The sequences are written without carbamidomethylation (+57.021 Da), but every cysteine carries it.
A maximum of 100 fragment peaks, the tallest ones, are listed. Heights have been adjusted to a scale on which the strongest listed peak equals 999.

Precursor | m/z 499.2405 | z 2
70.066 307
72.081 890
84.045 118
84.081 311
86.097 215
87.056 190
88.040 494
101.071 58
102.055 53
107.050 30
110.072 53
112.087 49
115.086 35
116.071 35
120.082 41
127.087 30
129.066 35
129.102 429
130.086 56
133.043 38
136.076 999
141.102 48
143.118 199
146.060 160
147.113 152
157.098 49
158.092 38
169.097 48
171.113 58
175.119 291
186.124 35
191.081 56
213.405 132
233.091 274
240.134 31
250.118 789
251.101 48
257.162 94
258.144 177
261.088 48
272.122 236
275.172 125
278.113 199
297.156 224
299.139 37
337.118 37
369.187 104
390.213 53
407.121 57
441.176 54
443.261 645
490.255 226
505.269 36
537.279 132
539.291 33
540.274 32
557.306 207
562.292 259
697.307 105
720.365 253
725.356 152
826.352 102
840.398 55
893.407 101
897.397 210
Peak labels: Y immonium at 136.076, a2 at 250.118, y4 at 443.261, y1-H2O at 129.102, K-NH3 immonium at 84.081, P immonium at 70.066, y6 at 720.365, int(PAQ) at 297.156, y5 at 557.306, b2 at 278.113, a1 at 87.056, y2-NH3 at 258.144, y1 at 147.113, y2 at 275.172, Q-NH3 immonium at 84.045, y2-H2O at 257.162, Q immonium at 101.071, y1-NH3 at 130.086, b3 at 441.176, b2-NH3 at 261.088, y5-NH3 at 540.274
Likeliest peptide: NYYNPAQK
Match confidence: near certain, 99%
Calculated mass: 996.4665 Da; Precursor error: -0.0 ppm; Matched intensity: 50%; Source protein: Piwi (DPMN_150059, A0A9D4J1P3); Species: Dreissena polymorpha; Precursor neutral mass: 996.466 Da; Residues whose order the peaks leave open: N1-Y2, P5-A6

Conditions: Sample from Dreissena polymorpha. Protease for the digest: trypsin. The experiment used Q Exactive as its mass spectrometer.